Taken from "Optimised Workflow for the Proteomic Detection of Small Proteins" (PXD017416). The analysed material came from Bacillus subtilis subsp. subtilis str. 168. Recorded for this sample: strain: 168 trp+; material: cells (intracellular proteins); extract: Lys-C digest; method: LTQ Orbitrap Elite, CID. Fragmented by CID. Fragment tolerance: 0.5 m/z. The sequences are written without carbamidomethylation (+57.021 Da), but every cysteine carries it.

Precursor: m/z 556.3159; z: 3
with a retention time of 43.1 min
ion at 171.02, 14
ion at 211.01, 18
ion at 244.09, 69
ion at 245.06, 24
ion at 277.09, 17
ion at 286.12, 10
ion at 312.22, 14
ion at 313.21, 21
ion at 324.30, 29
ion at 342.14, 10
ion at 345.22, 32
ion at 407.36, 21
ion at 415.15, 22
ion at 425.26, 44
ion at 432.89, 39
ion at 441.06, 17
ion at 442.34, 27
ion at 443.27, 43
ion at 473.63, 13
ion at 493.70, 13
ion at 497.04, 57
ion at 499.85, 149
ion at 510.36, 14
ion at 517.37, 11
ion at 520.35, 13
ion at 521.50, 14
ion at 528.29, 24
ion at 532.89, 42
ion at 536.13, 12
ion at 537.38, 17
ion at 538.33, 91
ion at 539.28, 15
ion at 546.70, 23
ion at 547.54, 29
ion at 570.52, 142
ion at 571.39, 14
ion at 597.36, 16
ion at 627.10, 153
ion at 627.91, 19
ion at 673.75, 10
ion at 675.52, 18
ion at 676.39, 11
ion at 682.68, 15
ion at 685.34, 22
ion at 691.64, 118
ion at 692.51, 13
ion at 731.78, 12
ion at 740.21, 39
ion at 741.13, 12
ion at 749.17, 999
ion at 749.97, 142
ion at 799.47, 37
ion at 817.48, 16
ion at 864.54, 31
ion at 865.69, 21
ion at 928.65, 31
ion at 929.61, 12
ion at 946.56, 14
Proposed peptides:
#1 AVDEIFKPGLFFRK (confidence 99%)
Elemental formula: C81H123N19O19 | Error: +1.0 ppm | Matched intensity: 60% | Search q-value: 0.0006 | Protein: Phosphoribosylamine--glycine ligase (purD, P12039) | Observed mass: 1665.926 Da | Order not shown by the fragments: A1-V2, P8-K14
Peak assignments:
* 864.54 = y7+
* 432.89 = y7++
* 497.04 = y8++
* 570.52 = y9++
* 627.10 = y10++
* 691.64 = y11++
* 749.17 = y12++
* 499.85 = y12+++
* 415.15 = b4+
* 528.29 = b5+
* 865.69 = y7+ iso1